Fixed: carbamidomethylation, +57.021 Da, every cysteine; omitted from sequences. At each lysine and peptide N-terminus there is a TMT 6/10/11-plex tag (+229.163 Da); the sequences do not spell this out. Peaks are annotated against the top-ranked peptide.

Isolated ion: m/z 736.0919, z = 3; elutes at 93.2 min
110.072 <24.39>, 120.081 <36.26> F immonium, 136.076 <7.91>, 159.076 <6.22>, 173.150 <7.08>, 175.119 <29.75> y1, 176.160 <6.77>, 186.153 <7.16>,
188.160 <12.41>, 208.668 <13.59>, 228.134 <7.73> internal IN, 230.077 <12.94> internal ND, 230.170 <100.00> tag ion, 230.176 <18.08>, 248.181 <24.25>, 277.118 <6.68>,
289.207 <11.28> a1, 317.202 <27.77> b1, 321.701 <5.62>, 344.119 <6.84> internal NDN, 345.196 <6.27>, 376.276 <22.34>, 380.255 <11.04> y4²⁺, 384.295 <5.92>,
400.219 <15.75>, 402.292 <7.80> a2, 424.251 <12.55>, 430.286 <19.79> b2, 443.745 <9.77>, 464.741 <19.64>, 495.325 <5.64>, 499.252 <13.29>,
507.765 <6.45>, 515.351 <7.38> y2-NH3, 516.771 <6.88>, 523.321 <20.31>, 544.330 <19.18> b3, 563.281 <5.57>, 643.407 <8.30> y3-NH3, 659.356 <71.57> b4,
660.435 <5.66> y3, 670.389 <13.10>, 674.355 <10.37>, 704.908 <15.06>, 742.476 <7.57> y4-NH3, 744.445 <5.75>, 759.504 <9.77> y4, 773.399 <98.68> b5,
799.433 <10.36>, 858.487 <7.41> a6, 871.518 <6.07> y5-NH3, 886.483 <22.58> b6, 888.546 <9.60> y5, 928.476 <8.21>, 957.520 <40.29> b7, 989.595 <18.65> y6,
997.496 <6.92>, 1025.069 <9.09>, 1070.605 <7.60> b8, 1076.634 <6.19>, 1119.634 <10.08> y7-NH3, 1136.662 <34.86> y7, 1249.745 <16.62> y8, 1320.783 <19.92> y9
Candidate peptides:
1. SINDNIAIFTEVQKR: 99%
PTMs: only the fixed ones
Formula: C92[13C]8H166N24[15N]2O29
Calculated monoisotopic mass: 2205.2523 Da
Precursor mass error: +0.7 ppm
Explained intensity: 65%
Cleavages seen: 13 of 14
From protein: Cytoskeleton-associated protein 4 (CKAP4, Q07065)
Position in protein: 247-261
Organism: Homo sapiens

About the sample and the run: Species: Homo sapiens. Conditions of this sample: run type: fraction series; material: cells; fraction: 6. Peptides were produced with trypsin as the protease. Setup: Q Exactive HF, HCD.